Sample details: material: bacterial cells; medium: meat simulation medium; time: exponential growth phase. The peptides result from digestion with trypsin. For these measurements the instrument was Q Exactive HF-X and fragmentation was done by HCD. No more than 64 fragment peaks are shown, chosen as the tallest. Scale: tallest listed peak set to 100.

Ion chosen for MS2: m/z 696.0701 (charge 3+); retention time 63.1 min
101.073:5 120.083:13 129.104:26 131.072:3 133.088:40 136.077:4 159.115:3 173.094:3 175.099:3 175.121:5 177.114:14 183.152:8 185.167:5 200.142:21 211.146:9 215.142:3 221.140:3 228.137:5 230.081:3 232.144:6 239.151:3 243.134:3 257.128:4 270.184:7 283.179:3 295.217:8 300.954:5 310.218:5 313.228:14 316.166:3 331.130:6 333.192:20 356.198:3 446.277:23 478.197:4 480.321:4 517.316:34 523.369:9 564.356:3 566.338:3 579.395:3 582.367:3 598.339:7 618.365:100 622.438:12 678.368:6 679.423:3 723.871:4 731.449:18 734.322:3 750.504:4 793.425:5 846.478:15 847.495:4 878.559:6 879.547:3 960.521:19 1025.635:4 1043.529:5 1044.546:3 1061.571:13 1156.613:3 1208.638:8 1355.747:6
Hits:
1. AKLPIVQQFTNDITAITGR [99%]
PTMs: none; Calculated mass: 2085.1582 Da; Cleavages seen: 16 of 18; Order taken from the database: A1-K2, P4-I5
Fragment assignments: 618.37 -> y6, 517.32 -> y5, 446.28 -> y4, 200.14 -> b2, 333.19 -> y3, 960.52 -> y9, 731.45 -> y7, 846.48 -> y8, 313.23 -> b3, 1061.57 -> y10, 120.08 -> imm. F, 622.44 -> b6, 523.37 -> b5, 211.15 -> int LP, 295.22 -> b3-H2O, 183.15 -> int LP-CO, 1208.64 -> y11, 1355.75 -> b12, 878.56 -> b8, 232.14 -> y2, 331.13 -> int TND, 228.14 -> int VQ, 101.07 -> imm. Q, 175.12 -> y1, 310.22 -> int PIV, 750.50 -> b7, 257.13 -> int QQ, 1025.64 -> b9, 478.20 -> int FTND, 215.14 -> int IT, 1044.55 -> y10-NH3, 566.34 -> int PIVQQ, 316.17 -> y3-NH3, 230.08 -> int ND, 173.09 -> int TA, 356.20 -> int VQQ